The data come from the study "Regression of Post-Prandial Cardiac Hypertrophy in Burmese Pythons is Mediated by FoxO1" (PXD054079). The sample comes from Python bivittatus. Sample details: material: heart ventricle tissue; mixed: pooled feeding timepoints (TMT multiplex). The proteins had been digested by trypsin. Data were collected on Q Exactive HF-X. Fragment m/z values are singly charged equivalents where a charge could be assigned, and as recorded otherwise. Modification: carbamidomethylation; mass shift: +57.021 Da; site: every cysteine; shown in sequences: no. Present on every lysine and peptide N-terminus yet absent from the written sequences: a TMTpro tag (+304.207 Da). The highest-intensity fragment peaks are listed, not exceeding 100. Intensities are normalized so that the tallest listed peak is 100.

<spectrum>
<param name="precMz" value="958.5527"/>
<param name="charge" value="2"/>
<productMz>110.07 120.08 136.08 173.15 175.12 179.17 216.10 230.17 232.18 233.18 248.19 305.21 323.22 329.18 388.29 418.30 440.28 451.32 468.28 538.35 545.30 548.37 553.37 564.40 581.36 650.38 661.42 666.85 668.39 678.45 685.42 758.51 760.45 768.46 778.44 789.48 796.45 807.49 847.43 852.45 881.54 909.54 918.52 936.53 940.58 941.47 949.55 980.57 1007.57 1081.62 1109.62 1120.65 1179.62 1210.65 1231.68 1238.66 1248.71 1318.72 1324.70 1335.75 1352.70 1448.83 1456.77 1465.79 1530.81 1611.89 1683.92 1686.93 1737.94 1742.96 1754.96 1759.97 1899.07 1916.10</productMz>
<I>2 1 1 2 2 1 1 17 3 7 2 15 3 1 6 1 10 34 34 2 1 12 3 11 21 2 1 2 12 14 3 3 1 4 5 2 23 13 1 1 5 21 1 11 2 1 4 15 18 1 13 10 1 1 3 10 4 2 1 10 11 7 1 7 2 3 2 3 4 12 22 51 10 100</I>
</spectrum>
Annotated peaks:
451.32: y1 +K
564.40: y2 +L
678.45: y3 +N
807.49: y4 +E
936.53: y5 +E
1007.57: y6 +A
1120.65: y7 +L
1248.71: y8 +Q
1335.75: y9 +S
1448.83: y10 +L
468.28: b1 +Y
581.36: b2 +L
668.39: b3 +S
796.45: b4 +Q
909.54: b5 +L
980.57: b6 +A
1109.62: b7 +E
1238.66: b8 +E
1352.70: b9 +N
1465.79: b10 +L
661.42: y3-17
789.48: y4-18
918.52: y5-18
1231.68: y8-17
1318.72: y9-17
650.38: b3-18
778.44: b4-18
440.28: a1
553.37: a2
768.46: a4
881.54: a5
1081.62: a7
1324.70: a9
949.55: p-18^2
1916.10: p
216.10: internal SQ
329.18: internal LSQ
136.08: Y immonium
305.21: cleaved tag
Candidate peptides:
* YLSQLAEENLK, 0.99
Mods: only the fixed ones
Calculated mass: 1915.0912 Da
Explained intensity: 71%
Bond coverage: 10 of 10
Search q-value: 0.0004
Protein's organism: Python bivittatus
Measured neutral mass: 1915.091 Da
Stretches of unproven order: none